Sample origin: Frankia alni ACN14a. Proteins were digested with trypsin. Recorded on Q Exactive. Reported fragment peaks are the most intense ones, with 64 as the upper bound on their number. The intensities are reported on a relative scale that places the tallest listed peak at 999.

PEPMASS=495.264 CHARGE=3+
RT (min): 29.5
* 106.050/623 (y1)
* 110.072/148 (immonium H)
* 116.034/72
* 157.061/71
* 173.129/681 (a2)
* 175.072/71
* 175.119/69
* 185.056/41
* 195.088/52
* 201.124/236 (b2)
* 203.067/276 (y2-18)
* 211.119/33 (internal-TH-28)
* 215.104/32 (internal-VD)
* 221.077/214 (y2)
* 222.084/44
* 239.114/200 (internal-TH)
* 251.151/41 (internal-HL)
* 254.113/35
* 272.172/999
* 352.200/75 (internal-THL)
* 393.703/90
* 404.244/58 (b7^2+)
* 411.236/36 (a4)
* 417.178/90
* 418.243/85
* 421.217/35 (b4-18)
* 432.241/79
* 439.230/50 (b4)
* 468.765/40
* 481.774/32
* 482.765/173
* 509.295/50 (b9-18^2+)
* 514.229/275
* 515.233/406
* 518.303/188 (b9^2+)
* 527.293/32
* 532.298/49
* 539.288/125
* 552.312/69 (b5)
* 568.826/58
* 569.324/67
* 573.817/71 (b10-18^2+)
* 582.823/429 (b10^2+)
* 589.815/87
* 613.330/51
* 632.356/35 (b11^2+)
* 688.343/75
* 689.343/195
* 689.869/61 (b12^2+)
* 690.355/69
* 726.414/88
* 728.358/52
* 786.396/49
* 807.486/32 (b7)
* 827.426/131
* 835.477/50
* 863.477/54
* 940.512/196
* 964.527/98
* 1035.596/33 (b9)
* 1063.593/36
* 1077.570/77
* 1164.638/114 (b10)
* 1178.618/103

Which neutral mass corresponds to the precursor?
Mass (neutral) 1482.770 Da, computed as (m/z − 1.00728) × 3.

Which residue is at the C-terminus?
S (serine).

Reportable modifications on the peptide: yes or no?
Negative.

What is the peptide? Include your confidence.
TVTHLVRVEEVDS (prob. 99%)

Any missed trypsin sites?
Yes, 1: after R7.